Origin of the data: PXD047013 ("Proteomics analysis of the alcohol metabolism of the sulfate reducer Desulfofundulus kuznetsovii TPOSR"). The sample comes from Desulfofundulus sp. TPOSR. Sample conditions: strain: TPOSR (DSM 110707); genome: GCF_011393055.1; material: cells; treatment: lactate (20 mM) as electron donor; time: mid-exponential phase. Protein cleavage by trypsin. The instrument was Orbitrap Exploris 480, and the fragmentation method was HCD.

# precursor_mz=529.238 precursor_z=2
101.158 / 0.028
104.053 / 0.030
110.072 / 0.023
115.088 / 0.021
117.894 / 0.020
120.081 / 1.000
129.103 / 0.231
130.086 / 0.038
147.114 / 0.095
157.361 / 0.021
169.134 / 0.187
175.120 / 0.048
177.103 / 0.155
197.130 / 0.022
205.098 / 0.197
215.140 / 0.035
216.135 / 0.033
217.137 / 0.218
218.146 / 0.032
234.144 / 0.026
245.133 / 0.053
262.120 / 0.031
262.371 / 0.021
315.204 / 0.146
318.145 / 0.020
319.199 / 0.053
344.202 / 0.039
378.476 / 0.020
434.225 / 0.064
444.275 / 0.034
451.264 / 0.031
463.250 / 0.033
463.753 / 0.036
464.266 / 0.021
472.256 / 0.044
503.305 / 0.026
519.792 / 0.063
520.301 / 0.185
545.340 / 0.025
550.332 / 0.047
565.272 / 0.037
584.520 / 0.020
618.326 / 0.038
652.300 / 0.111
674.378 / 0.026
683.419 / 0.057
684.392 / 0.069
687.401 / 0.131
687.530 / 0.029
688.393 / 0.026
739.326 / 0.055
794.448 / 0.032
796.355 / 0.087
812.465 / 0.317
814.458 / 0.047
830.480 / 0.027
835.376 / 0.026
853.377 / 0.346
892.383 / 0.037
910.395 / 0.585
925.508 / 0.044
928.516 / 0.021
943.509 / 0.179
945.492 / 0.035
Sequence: FGGGSSMDTAK
Assignment confidence: high
Other contenders: none
Chemical formula: C43H68N12O17S
Intensity explained: 54%
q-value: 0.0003
From protein: Iron-containing alcohol dehydrogenase (GFC01_00340, A0A6N7IL94)
Residues: 96-106
Stretches of unproven order: T9-A10
Assigned peaks:
ion	m/z
imm(M)	104.053
imm(F)	120.081
y1-H2O	129.103
y1-NH3	130.086
y1	147.114
a2	177.103
b2	205.098
b3	262.120
y3	319.199
y4	434.225
y5	565.272
y6	652.300
y7	739.326
y8	796.355
y9	853.377
y10-H2O	892.383
y10	910.395